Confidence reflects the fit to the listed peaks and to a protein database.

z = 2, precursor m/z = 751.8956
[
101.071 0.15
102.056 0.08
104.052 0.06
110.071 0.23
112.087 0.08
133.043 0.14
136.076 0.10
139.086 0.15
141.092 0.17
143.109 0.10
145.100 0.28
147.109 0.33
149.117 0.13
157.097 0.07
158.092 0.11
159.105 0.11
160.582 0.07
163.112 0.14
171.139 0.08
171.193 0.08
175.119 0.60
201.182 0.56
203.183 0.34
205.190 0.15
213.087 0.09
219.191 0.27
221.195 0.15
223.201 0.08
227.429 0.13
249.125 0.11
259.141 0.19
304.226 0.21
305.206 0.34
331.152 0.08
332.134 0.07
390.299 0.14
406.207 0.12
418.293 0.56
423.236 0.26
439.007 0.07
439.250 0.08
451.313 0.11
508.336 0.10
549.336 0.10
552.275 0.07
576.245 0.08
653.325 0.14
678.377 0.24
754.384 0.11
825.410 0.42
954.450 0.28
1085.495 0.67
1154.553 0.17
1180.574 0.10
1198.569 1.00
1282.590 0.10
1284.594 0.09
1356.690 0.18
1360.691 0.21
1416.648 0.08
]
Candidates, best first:
- [iTRAQ8plex]-LMEATTEFTR 0.99
Mods: an iTRAQ 8-plex tag on the N-terminus
Molecular formula: C58[13C]7H107N16[15N]O21S
Monoisotopic mass: 1501.7753 Da
Precursor mass error: +0.9 ppm
Intensity explained: 37%
Observed mass: 1501.777 Da
Fragment matches: y9 at 1085.495, y1 at 175.119, b1 at 418.293, y7 at 825.410, y8 at 954.450, y3 at 423.236, b3 at 678.377, y2-NH3 at 259.141, y5 at 653.325, a1 at 390.299, y3-NH3 at 406.207, y1-NH3 at 158.092, y6 at 754.384, b2 at 549.336, imm(E) at 102.056, imm(R-NH3) at 112.087, y4 at 552.275, imm(M) at 104.052

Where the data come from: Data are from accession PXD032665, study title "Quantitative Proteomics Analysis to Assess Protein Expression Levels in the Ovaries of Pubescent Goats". The biological source of the sample is Capra hircus. The sample: strain: Anhui white goat; material: ovary; itraq mix: prepubertal and pubertal ovaries. The enzyme used for digestion was trypsin. What were the spectra measured on? Q Exactive HF.